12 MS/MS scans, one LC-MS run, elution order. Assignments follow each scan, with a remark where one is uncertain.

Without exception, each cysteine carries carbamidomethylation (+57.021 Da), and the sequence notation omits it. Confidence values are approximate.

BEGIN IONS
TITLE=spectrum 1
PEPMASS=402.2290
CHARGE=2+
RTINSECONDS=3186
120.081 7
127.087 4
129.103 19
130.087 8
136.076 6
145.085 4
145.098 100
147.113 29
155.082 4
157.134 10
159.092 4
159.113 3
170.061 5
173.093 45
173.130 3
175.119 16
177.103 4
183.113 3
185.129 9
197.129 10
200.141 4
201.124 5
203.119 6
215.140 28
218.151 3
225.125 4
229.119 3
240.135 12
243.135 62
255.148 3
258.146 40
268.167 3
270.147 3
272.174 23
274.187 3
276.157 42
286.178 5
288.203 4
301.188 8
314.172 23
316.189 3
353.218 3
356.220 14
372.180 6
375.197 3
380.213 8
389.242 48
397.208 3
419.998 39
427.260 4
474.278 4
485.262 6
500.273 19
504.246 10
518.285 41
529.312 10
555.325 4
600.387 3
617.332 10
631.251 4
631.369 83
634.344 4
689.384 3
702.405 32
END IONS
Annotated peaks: [(129.10, "y1-H2O"), (130.09, "y1-NH3"), (145.10, "a2"), (147.11, "y1"), (155.08, "b2-H2O"), (157.13, "int AL-CO"), (173.09, "b2"), (185.13, "int AL"), (215.14, "int LE-CO"), (225.13, "int LE-H2O"), (243.14, "int LE"), (258.15, "y2-H2O"), (268.17, "b3-H2O"), (276.16, "y2"), (286.18, "b3"), (314.17, "int ALE"), (316.19, "y5²⁺"), (356.22, "int LEI"), (372.18, "int EIE"), (389.24, "y3"), (397.21, "b4-H2O"), (427.26, "int ALEI"), (485.26, "int LEIE"), (500.27, "y4-H2O"), (518.29, "y4"), (631.37, "y5"), (702.41, "y6")]
Peptide: TALEIEK
Conf.: confident, 99%
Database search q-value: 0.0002

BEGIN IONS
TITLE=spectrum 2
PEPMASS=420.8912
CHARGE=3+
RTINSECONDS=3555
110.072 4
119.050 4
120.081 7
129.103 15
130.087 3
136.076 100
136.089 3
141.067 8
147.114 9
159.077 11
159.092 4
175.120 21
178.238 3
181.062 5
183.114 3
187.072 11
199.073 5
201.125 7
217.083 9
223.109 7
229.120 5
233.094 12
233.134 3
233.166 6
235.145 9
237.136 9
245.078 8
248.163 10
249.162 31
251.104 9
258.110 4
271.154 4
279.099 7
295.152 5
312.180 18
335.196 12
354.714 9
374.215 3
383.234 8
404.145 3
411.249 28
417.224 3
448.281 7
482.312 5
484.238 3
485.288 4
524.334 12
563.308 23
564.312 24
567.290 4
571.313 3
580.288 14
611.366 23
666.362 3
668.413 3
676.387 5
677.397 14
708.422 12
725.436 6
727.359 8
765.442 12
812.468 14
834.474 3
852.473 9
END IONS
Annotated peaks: [(110.07, "immonium H"), (129.10, "y1-H2O"), (130.09, "y1-NH3"), (136.08, "immonium Y"), (147.11, "y1"), (159.08, "a2"), (187.07, "b2"), (482.31, "y4"), (668.41, "y6"), (725.44, "y7"), (812.47, "y8")]
Peptide: GEVYSGSVVHVK
Conf.: confident, 99%
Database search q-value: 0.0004

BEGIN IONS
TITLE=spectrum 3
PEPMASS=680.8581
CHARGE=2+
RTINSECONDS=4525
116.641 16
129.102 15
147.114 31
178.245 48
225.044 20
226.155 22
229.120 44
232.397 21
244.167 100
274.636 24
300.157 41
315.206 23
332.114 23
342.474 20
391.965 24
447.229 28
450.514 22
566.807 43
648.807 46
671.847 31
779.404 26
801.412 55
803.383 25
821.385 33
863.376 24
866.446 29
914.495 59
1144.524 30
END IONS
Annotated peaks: [(129.10, "y1-H2O"), (147.11, "y1"), (226.16, "y2-H2O"), (229.12, "b2"), (244.17, "y2"), (300.16, "b3"), (315.21, "y3"), (447.23, "b4"), (566.81, "y10²⁺"), (801.41, "y7"), (914.50, "y8")]
Peptide: LDAFLKDNEAPK
Conf.: confident, 99%
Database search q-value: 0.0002

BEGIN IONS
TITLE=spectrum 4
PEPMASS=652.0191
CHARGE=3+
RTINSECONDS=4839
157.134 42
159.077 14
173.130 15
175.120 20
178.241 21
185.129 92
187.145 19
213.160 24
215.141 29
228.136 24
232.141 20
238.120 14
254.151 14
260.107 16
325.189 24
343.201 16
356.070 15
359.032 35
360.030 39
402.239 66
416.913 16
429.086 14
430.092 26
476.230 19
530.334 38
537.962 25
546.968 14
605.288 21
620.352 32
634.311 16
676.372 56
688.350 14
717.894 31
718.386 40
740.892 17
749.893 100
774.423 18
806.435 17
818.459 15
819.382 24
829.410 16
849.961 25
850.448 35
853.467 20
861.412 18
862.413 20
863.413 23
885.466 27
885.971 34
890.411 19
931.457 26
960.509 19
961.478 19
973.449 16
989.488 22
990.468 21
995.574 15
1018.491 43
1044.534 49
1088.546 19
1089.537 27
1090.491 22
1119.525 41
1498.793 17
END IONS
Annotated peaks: [(157.13, "a2"), (185.13, "b2"), (228.14, "int GGL"), (325.19, "b4-H2O"), (343.20, "b4"), (402.24, "y4"), (530.33, "y5"), (676.37, "y13²⁺"), (717.89, "y14-CH4SO²⁺"), (740.89, "y14-H2O²⁺"), (749.89, "y14²⁺"), (806.44, "y15²⁺"), (849.96, "y16²⁺"), (853.47, "y17-CH4SO²⁺"), (885.47, "y17²⁺"), (885.97, "y17²⁺+i"), (995.57, "y9"), (1498.79, "y14")]
Peptide: LAASIM[+15.9949]GGLENTHIKPGTK
Conf.: fairly confident, 90%
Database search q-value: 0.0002

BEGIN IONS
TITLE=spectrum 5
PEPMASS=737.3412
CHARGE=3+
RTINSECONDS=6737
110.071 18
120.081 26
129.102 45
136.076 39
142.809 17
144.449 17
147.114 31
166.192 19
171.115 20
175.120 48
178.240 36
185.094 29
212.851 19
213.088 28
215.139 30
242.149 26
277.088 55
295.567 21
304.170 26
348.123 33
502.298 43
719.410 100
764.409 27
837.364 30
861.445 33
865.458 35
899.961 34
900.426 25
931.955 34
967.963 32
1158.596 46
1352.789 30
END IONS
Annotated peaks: [(110.07, "immonium H"), (120.08, "immonium F"), (129.10, "y1-H2O"), (147.11, "y1"), (213.09, "b2-CH4SO"), (277.09, "b2"), (348.12, "b3"), (502.30, "y4"), (764.41, "y6"), (865.46, "y7"), (899.96, "y16-CH4SO²⁺"), (931.96, "y16²⁺"), (1158.60, "y10")]
Peptide: M[+15.9949]EASDLM[+15.9949]EIGHVTFDQNLK
Conf.: fairly confident, 90%
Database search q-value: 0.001

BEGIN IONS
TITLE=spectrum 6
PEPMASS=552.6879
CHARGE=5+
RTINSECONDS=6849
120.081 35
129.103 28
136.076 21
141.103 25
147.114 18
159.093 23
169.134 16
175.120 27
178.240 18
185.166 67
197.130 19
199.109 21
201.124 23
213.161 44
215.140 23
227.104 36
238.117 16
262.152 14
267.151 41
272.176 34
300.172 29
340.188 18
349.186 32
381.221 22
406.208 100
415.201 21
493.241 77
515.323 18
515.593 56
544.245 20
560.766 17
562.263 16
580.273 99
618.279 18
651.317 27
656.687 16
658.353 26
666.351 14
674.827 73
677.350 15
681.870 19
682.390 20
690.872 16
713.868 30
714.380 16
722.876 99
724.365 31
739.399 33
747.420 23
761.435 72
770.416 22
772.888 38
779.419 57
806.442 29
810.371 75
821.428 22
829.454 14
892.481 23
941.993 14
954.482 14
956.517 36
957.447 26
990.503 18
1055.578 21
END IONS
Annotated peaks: [(159.09, "immonium W"), (175.12, "y1"), (238.12, "y5-H2O²⁺"), (262.15, "y2"), (272.18, "a2"), (300.17, "b2"), (340.19, "int PEI"), (349.19, "y3"), (406.21, "y4"), (415.20, "b3"), (493.24, "y5"), (544.25, "int WDLE"), (562.26, "y6-H2O"), (580.27, "y6"), (651.32, "y7"), (821.43, "b13²⁺"), (990.50, "y10")]
Peptide: IWDLEDKKEIEELKPEIASSGSSR
Conf.: fairly confident, 90%
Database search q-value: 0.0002

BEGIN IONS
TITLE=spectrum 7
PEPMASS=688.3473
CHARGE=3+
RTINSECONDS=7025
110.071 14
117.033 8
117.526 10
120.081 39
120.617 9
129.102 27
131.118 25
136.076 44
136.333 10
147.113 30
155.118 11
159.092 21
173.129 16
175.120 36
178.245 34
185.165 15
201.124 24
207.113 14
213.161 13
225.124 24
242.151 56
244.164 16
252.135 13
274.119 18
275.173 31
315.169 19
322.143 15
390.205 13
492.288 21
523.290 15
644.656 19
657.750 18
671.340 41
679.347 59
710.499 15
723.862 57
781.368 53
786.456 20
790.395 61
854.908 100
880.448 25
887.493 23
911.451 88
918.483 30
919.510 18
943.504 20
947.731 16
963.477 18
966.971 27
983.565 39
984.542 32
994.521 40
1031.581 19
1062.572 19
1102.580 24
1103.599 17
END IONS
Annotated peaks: [(120.08, "immonium F"), (129.10, "y1-H2O"), (147.11, "y1"), (201.12, "y2-NH3"), (225.12, "b2-NH3"), (242.15, "b2"), (275.17, "y3"), (315.17, "int KGE"), (390.21, "y4"), (723.86, "y14²⁺"), (781.37, "y15²⁺"), (790.40, "y8"), (854.91, "y16²⁺"), (911.45, "y17²⁺"), (918.48, "y9"), (966.97, "y18-NH3²⁺"), (1031.58, "y10")]
Peptide: IQLFDGDDQLKGELTDGAK
Conf.: confident, 99%
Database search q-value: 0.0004

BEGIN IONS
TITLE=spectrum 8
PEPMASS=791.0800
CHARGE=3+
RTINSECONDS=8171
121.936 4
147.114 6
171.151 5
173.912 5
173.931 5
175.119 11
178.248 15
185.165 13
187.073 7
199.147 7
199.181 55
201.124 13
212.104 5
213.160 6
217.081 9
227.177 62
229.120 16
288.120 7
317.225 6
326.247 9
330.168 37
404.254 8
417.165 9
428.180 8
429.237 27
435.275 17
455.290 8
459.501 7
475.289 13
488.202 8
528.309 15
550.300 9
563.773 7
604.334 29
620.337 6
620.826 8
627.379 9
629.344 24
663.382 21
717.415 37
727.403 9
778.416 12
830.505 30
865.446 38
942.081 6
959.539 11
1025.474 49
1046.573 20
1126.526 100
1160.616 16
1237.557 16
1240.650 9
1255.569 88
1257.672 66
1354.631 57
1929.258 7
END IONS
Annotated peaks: [(147.11, "y1"), (217.08, "b2"), (288.12, "int TGE"), (317.23, "y3"), (330.17, "b3"), (404.25, "y4"), (417.17, "int TGEE"), (428.18, "int EPNS"), (429.24, "b4"), (475.29, "y5"), (528.31, "b5"), (604.33, "y6"), (620.34, "y12-H2O²⁺"), (620.83, "y12-NH3²⁺"), (627.38, "b6"), (629.34, "y12²⁺"), (717.42, "y7"), (830.51, "y8"), (959.54, "y9"), (1046.57, "y10"), (1160.62, "y11"), (1240.65, "y12-NH3"), (1257.67, "y12")]
Peptide: TDLVVVATGEEPNSEIIEASGLK
Conf.: confident, 99%
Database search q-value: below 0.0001

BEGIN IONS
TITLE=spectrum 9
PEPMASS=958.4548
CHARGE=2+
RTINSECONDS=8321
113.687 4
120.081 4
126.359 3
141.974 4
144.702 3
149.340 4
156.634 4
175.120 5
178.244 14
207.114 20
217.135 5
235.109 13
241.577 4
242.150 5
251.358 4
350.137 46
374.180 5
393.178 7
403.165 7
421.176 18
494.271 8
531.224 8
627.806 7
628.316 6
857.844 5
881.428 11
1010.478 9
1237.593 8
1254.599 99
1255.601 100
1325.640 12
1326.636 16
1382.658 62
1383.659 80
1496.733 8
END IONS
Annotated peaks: [(120.08, "immonium F"), (175.12, "y1"), (207.11, "a2"), (235.11, "b2"), (242.15, "int AIG"), (350.14, "b3"), (393.18, "a4"), (403.17, "b4-H2O"), (421.18, "b4"), (494.27, "y4"), (627.81, "y10²⁺"), (881.43, "y7"), (1010.48, "y8"), (1254.60, "y10"), (1255.60, "y10+i"), (1325.64, "y11"), (1326.64, "y11+i"), (1382.66, "y12"), (1383.66, "y12+i")]
Peptide: SFDAIGAPFECQVAFTR
Conf.: confident, 99%
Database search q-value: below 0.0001

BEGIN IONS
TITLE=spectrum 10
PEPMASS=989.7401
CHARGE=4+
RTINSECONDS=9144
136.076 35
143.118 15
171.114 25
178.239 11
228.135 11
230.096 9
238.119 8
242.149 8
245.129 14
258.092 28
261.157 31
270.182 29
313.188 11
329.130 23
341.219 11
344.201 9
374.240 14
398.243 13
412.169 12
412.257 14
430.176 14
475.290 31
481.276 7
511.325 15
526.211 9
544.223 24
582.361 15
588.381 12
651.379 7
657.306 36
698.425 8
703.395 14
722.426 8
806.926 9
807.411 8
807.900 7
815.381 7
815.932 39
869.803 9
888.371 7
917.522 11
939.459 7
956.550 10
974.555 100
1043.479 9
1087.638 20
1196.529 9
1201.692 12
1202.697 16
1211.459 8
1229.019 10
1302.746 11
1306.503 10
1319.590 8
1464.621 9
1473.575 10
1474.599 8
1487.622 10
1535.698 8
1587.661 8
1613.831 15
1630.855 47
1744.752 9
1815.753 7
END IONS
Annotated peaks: [(136.08, "immonium Y"), (143.12, "a2"), (171.11, "b2"), (228.14, "int NI"), (230.10, "int PC-CO"), (242.15, "int AGL"), (258.09, "int PC"), (261.16, "y3"), (270.18, "b3"), (313.19, "int AGLA"), (329.13, "int PCA"), (341.22, "b4"), (374.24, "y4"), (398.24, "b5"), (430.18, "int PCAT"), (475.29, "y5"), (511.33, "b6"), (544.22, "int PCATN"), (582.36, "b7"), (588.38, "y6"), (651.38, "b8-H2O"), (657.31, "int PCATNI"), (703.40, "y7"), (722.43, "b9-H2O"), (806.93, "y16-H2O²⁺"), (807.41, "y16-NH3²⁺"), (815.93, "y16²⁺"), (917.52, "y9"), (956.55, "y10-H2O"), (974.56, "y10"), (1087.64, "y11"), (1201.69, "y12"), (1202.70, "y12+i"), (1302.75, "y13"), (1613.83, "y16-NH3"), (1630.86, "y16")]
Peptide: AVVAGLASALGATYHSNDDSYYVPCATNIGTLDITIGGK
Conf.: fairly confident, 90%
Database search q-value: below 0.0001

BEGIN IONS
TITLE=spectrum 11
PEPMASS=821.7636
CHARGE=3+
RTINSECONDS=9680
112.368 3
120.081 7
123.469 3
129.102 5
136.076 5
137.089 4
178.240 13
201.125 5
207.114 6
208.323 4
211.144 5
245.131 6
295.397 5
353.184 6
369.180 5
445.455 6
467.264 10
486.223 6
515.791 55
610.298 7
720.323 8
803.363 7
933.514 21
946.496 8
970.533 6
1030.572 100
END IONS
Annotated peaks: [(136.08, "immonium Y"), (201.13, "int VT"), (207.11, "a2"), (211.14, "int IP"), (467.26, "y8²⁺"), (515.79, "y9²⁺"), (610.30, "y5"), (720.32, "b7"), (803.36, "b8-H2O"), (933.51, "y8"), (970.53, "y18-H2O²⁺"), (1030.57, "y9")]
Peptide: YAVGDDVTIADLSIPPLIYSANR
Conf.: tentative, 60%

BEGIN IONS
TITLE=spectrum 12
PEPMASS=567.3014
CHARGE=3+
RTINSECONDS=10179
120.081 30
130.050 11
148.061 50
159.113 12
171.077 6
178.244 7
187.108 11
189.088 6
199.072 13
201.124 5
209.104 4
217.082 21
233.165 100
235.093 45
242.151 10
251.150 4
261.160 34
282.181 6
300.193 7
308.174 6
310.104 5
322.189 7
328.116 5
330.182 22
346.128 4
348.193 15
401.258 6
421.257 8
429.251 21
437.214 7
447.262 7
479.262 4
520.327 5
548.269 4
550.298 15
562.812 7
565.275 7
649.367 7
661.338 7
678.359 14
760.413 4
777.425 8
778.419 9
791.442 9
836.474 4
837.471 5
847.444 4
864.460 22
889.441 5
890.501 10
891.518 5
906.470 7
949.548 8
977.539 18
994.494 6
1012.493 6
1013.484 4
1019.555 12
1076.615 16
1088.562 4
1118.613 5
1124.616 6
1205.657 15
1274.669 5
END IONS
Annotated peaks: [(120.08, "immonium F"), (130.05, "y1-H2O"), (148.06, "y1"), (159.11, "int SV-CO"), (187.11, "int SV"), (201.12, "int IS"), (209.10, "int AH"), (217.08, "y2-H2O"), (233.17, "a2"), (235.09, "y2"), (242.15, "int LQ"), (251.15, "int HI"), (261.16, "b2"), (282.18, "int ISV-H2O"), (300.19, "int ISV"), (308.17, "int VAH"), (322.19, "int AHI"), (330.18, "b3-H2O"), (346.13, "y3-H2O"), (348.19, "b3"), (421.26, "int VAHI"), (429.25, "b4-H2O"), (437.21, "int EVAH"), (447.26, "b4"), (479.26, "int HIVE"), (562.81, "b10²⁺"), (994.49, "y9-H2O"), (1012.49, "y9"), (1124.62, "b10")]
Peptide: FISVLQEVAHIVESE
Conf.: confident, 99%
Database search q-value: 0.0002

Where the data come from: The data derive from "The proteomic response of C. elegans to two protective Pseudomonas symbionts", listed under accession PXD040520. Sample organism: Caenorhabditis elegans. Sample conditions: material: whole body; genotype: wild type; treatment: Pseudomonas lurida MYb11; time: 12 h post L4 (young adult); medium: peptone-free medium plates. Enzyme: trypsin. The instrument in this experiment was Orbitrap Fusion Lumos; ions were fragmented by HCD.